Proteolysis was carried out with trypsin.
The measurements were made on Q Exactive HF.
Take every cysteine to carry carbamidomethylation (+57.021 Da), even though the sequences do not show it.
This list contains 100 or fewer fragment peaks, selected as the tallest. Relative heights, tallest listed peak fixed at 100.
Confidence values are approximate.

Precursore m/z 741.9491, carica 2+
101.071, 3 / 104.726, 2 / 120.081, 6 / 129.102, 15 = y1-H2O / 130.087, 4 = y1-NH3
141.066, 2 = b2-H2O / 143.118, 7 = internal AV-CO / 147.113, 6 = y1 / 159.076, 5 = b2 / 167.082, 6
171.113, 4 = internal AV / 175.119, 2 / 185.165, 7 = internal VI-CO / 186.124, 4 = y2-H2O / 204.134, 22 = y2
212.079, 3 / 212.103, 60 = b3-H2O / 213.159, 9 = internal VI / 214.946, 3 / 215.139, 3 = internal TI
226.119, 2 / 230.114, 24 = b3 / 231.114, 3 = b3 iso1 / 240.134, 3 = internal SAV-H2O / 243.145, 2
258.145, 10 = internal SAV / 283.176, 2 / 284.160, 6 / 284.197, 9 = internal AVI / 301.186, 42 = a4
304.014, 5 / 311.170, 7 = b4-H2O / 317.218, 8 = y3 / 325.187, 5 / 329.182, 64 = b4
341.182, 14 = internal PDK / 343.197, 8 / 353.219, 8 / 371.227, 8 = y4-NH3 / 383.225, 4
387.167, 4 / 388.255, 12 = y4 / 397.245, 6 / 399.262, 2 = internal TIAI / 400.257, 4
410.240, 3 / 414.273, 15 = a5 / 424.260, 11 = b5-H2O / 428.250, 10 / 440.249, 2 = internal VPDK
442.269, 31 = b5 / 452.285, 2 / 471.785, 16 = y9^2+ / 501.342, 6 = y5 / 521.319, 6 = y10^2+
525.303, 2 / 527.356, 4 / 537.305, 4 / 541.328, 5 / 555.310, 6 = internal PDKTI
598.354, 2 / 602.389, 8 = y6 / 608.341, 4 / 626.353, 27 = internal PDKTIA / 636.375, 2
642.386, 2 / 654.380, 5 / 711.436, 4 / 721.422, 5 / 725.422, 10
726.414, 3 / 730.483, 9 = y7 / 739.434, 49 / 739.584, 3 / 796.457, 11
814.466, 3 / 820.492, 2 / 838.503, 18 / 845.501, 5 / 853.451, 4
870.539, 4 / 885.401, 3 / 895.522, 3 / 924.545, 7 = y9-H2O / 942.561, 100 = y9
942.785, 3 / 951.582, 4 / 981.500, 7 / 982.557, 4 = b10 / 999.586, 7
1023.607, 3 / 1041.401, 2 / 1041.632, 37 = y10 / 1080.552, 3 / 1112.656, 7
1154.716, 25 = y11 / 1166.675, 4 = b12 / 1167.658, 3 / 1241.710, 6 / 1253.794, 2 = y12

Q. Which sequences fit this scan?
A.
#1 ASAVIVPDKTIAIGK, 99%

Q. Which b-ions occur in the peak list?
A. b2, b3, b4, b5, b10 and b12.

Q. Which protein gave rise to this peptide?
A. Glyceraldehyde-3-phosphate dehydrogenase (gap, A0AAI8MQ04), residues 290 to 304.